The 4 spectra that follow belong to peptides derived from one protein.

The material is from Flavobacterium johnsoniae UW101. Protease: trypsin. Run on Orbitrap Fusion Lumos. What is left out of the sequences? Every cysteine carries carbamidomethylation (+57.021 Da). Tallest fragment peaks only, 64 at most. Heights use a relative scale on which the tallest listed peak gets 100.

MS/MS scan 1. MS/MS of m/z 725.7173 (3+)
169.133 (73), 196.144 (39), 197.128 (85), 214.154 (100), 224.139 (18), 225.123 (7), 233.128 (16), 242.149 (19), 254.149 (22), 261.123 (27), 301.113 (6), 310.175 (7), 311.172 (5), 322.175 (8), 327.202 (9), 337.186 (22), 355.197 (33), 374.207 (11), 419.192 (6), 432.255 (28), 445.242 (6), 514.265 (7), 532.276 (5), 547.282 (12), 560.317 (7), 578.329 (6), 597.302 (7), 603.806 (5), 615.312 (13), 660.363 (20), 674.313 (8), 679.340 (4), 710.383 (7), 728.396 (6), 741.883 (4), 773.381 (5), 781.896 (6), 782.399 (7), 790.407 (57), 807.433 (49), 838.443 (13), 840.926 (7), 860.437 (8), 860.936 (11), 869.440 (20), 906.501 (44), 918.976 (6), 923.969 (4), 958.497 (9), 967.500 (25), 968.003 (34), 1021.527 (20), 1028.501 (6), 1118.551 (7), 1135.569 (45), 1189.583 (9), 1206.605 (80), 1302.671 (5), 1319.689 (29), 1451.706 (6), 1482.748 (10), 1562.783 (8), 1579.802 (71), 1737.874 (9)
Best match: QLPVGTPYIANDVFLDREK (0.99)
Explained peaks: y_3 = 432.255; y_4 = 547.282; y_5 = 660.363; y_6 = 807.433; y_7 = 906.501; y_8 = 1021.527; y_9 = 1135.569; y_10 = 1206.605; y_10(2+) = 603.806; y_11 = 1319.689; y_12 = 1482.748; y_12(2+) = 741.883; y_13 = 1579.802; y_13(2+) = 790.407; y_14(2+) = 840.926; y_15 = 1737.874; y_15(2+) = 869.440; y_16(2+) = 918.976; y_17(2+) = 967.500; b_2 = 242.149; y_7-NH3(2+) = 445.242; y_9-NH3 = 1118.551; y_10-NH3 = 1189.583; y_11-NH3 = 1302.671; y_13-NH3 = 1562.783; y_13-NH3(2+) = 781.896; y_15-H2O(2+) = 860.437; y_17-H2O(2+) = 958.497; b_2-H2O = 224.139; b_2-NH3 = 225.123; b_3-NH3 = 322.175; b_6-H2O = 578.329; b_8-H2O = 838.443; a_2 = 214.154; int PV-CO = 169.133; int PV = 197.128; int PY-CO = 233.128; int PVG = 254.149; int PY = 261.123; int AND = 301.113; int PVGT = 355.197; int PYI = 374.207; int GTPY = 419.192; int PVGTPY = 615.312; int PYIAND = 674.313; y_13-NH3(2+) 13C = 782.399; y_15-H2O(2+) 13C = 860.936; y_17(2+) 13C = 968.003

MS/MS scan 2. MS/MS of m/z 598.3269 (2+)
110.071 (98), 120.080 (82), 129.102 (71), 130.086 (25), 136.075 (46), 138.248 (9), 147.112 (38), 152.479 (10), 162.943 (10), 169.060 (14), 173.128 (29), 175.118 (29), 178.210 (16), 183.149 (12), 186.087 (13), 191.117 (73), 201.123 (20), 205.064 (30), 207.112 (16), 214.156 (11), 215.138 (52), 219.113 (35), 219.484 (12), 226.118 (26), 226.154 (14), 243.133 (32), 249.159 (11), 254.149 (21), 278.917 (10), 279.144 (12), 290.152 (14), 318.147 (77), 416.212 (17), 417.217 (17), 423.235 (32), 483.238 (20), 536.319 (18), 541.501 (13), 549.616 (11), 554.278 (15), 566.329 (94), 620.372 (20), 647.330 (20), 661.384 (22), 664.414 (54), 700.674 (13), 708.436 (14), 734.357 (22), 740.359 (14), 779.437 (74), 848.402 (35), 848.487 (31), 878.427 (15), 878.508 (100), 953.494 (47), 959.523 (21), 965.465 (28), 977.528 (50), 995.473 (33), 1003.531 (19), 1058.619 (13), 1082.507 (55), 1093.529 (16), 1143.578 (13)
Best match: M[+15.9949]GIVDKIFTR (0.99)
Explained peaks: y_1 = 175.118; y_3 = 423.235; y_4 = 536.319; y_5 = 664.414; y_6 = 779.437; y_7 = 878.508; b_2 = 205.064; b_3 = 318.147; b_4 = 417.217; b_3-CH4SO = 254.149; b_9-H2O = 1003.531; a_3 = 290.152; parent-CH4SO(2+) = 566.329; immonium F = 120.080

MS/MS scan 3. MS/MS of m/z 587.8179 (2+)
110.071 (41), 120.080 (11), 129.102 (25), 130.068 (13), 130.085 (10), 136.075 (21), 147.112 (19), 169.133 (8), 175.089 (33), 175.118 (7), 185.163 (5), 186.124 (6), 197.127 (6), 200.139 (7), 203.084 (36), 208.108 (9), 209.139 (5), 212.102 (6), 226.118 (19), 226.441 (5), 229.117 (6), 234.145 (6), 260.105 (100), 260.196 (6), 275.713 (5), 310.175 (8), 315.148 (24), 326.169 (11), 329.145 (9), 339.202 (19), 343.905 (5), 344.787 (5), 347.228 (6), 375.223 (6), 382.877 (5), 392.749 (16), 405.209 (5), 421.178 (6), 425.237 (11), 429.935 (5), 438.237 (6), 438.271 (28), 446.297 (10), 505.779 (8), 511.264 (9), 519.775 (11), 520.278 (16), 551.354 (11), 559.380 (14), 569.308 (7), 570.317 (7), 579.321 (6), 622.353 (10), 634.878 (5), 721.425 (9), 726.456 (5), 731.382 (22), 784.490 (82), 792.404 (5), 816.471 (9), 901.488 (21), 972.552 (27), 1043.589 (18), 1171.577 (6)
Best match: MAGMPQLVISK (0.99)
Explained peaks: y_1 = 147.112; y_2 = 234.145; y_3 = 347.228; y_4 = 446.297; y_5 = 559.380; y_7 = 784.490; y_7(2+) = 392.749; y_9 = 972.552; y_10 = 1043.589; b_2 = 203.084; b_3 = 260.105; y_1-H2O = 129.102; y_1-NH3 = 130.085; a_2 = 175.089; int PQ = 226.118; int PQL = 339.202; int PQLV = 438.271; int PQLVI = 551.354

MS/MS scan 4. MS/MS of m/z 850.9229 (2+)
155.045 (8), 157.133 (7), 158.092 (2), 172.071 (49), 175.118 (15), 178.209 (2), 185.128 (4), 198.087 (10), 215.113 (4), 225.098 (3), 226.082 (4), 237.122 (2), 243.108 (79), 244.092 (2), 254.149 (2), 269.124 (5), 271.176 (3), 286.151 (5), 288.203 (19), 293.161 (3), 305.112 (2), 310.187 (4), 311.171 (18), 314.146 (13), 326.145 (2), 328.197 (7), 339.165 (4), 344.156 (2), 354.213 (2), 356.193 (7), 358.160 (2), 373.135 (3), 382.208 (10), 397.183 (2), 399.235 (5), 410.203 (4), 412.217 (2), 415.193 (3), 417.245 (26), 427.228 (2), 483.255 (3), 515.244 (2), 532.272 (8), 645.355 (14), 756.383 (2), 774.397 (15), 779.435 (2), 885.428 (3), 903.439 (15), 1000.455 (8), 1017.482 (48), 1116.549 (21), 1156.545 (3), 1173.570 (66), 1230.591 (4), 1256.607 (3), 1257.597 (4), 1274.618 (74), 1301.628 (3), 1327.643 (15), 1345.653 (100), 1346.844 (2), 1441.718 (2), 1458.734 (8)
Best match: GNAIATGVNEELDELR (0.99)
Explained peaks: y_1 = 175.118; y_2 = 288.203; y_3 = 417.245; y_4 = 532.272; y_5 = 645.355; y_6 = 774.397; y_7 = 903.439; y_8 = 1017.482; y_9 = 1116.549; y_10 = 1173.570; y_11 = 1274.618; y_12 = 1345.653; y_13 = 1458.734; b_2 = 172.071; b_3 = 243.108; b_4 = 356.193; b_5 = 427.228; y_1-NH3 = 158.092; y_2-NH3 = 271.176; y_3-H2O = 399.235; y_4-NH3 = 515.244; y_6-H2O = 756.383; y_7-H2O = 885.428; y_8-NH3 = 1000.455; y_10-NH3 = 1156.545; y_11-H2O = 1256.607; y_11-NH3 = 1257.597; y_12-H2O = 1327.643; y_13-NH3 = 1441.718; b_2-NH3 = 155.045; b_3-H2O = 225.098; b_3-NH3 = 226.082; b_4-NH3 = 339.165; b_5-NH3 = 410.203; a_3 = 215.113; a_4 = 328.197; int AI-CO = 157.133; int AI = 185.128; int NE = 244.092; int ELD = 358.160; int NEE = 373.135

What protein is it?
DNA mismatch repair protein MutS (mutS, A5FJ63).

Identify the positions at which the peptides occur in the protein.
GNAIATGVNEELDELR (425-440), QLPVGTPYIANDVFLDREK (594-612), MGIVDKIFTR (653-662), MAGMPQLVISK (785-795).

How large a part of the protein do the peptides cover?
The sequence coverage is 56 of 868 residues, equal to 6%.